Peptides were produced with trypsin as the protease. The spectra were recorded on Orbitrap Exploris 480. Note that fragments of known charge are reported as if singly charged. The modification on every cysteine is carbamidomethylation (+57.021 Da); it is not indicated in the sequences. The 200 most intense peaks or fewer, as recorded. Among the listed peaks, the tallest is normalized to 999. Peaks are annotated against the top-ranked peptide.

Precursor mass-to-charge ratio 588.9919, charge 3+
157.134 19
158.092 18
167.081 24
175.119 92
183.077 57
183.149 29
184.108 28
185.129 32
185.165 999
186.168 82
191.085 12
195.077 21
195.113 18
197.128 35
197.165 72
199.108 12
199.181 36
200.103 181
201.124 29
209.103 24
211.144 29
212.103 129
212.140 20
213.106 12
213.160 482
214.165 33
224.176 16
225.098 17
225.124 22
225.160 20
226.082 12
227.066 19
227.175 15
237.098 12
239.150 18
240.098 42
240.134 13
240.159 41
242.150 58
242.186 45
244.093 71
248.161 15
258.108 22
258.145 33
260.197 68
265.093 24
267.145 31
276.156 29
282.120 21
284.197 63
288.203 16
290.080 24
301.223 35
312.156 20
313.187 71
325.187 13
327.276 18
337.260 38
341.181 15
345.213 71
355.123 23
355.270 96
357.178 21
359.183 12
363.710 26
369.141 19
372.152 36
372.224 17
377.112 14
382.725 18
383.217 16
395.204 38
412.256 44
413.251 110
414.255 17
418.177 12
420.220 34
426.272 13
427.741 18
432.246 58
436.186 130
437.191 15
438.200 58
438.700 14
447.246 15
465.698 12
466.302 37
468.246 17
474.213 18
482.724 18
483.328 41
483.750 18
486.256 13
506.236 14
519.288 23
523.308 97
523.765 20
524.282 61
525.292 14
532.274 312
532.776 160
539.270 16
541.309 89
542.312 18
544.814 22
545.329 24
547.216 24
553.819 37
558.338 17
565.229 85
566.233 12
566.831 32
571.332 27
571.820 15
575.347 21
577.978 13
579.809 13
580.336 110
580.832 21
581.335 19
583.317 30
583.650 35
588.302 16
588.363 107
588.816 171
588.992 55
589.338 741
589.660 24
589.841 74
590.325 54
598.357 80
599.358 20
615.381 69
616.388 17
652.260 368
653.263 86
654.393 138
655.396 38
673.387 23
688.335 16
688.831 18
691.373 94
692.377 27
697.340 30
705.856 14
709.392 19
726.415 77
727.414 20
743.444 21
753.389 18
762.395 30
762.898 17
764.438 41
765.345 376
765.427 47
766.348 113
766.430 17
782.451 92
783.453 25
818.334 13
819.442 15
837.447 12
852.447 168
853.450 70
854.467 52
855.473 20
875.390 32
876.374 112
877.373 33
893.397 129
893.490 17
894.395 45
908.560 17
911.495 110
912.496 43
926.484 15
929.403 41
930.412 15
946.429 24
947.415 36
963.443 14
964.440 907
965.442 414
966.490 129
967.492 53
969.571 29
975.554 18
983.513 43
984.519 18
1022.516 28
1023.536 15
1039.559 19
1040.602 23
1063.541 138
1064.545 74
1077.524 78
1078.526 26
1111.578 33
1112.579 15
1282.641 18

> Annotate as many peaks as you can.
654.393 (y5), 966.490 (b8-17), 911.495 (y7), 413.251 (y3), 355.270 (b3), 782.451 (y6), 541.309 (y4), 598.357 (b5), 726.415 (b6), 260.197 (y2), 524.282 (y4-17), 588.992 (parent^3), 967.492 (b8-17 M+1), 854.467 (b7), 765.427 (y6-17), 242.186 (b2), 983.513 (b8), 912.496 (y7 M+1), 483.328 (b4), 337.260 (b3-18), 655.396 (y5 M+1), 466.302 (b4-17), 583.650 (parent-17^3 M+1), 1111.578 (b9), 762.395 (y12^2), 697.340 (y11-17^2), 583.317 (parent-17^3), 363.710 (b6^2), 783.453 (y6 M+1), 727.414 (b6 M+1), 599.358 (b5 M+1), 225.160 (b2-17), 855.473 (b7 M+1), 709.392 (b6-17), 1039.559 (y8), 542.312 (y4 M+1), 1282.641 (y10), 984.519 (b8 M+1), 753.389 (b12^2), 427.741 (b7^2), 483.750 (b8-17^2), 327.276 (a3), 762.898 (y12^2 M+1), 893.490 (y7-18), 414.255 (y3 M+1), 766.430 (y6-17 M+1), 383.217 (y6-17^2), 224.176 (b2-18), 1112.579 (b9 M+1), 447.246 (y7-18^2), 705.856 (y11^2), 837.447 (b7-17)

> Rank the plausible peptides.
1) KLIQDQQEQIQH[+15.9949]LK (highly likely, 90%)

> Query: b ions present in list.
b2, b3, b4, b5, b6, b7, b8, b9 and b12.